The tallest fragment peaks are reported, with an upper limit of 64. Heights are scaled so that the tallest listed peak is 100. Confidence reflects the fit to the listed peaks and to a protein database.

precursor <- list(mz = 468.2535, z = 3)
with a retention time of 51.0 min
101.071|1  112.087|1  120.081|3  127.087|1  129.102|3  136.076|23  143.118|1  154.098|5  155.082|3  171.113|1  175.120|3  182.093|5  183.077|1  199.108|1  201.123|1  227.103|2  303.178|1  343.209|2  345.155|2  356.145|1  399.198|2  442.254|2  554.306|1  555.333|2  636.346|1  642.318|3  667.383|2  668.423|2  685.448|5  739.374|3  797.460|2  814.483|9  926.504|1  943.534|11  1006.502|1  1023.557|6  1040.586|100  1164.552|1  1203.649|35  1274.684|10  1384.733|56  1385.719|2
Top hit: QAYPEELIRQR (confident)
Formula: C61H99N19O19
Precursor error: +1.6 ppm
Bond coverage: 8 of 10
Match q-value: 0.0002
Protein match: Cullin-9 (CUL9, Q8IWT3)
Observed mass: 1401.739 Da
Residues whose order the peaks leave open: L7-R9
Peak identities: a(1) = 101.071, R-17 immonium = 112.087, Y immonium = 136.076, y(1) = 175.120, b(2)-18 = 182.093, b(2)-17 = 183.077, PE-28 internal = 199.108, PE internal = 227.103, y(2) = 303.178, b(3)-18 = 345.155, PEE internal = 356.145, y(3)-17 = 442.254, y(4)-17 = 555.333, y(5)-17 = 668.423, y(5) = 685.448, y(6)-17 = 797.460, y(6) = 814.483, y(7)-17 = 926.504, y(7) = 943.534, y(8)-17 = 1023.557, y(8) = 1040.586, y(9) = 1203.649, y(10) = 1274.684

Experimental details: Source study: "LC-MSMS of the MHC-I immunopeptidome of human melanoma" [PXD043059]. Taxon: Homo sapiens. The sample: extract: MHC class I immunoprecipitated peptides. Data were acquired on peptides that had not been treated with a protease. Acquisition was done on orbitrap.